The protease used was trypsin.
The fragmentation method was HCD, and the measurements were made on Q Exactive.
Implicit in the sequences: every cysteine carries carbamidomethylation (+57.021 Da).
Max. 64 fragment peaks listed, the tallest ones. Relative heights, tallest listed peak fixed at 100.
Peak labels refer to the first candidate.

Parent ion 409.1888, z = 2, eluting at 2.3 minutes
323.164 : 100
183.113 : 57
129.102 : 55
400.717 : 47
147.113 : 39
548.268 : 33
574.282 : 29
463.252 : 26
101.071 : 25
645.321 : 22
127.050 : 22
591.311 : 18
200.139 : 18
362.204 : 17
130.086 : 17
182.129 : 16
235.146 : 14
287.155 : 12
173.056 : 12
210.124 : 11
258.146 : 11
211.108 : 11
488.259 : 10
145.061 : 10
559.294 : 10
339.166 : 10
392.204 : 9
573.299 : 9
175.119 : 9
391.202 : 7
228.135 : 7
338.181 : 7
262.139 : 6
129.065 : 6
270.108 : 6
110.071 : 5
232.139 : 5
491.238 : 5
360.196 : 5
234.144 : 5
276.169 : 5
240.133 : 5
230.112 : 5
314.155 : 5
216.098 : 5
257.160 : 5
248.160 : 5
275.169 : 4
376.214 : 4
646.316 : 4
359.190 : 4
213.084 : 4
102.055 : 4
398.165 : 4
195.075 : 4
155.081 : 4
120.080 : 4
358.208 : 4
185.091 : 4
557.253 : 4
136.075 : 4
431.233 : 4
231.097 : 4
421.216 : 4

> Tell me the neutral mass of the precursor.
The neutral mass is 816.363 Da, from (m/z − 1.00728) × 2.

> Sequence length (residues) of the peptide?
The peptide is 8 residues long.

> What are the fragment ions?
101.071 -> imm(Q) | 129.102 -> y1-H2O | 130.086 -> y1-NH3 | 145.061 -> a2 | 147.113 -> y1 | 173.056 -> b2 | 248.160 -> y2 | 270.108 -> b3 | 314.155 -> y6-H2O++ | 323.164 -> y6++ | 358.208 -> y3-H2O | 359.190 -> y3-NH3 | 398.165 -> int PGDQ | 548.268 -> y5 | 645.321 -> y6

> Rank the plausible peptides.
GDPGDQTK
Estimated confidence: 99%

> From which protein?
Constitutive coactivator of PPAR-gamma-like protein 1 (FAM120A, Q9NZB2, Homo sapiens), residues 495 to 502.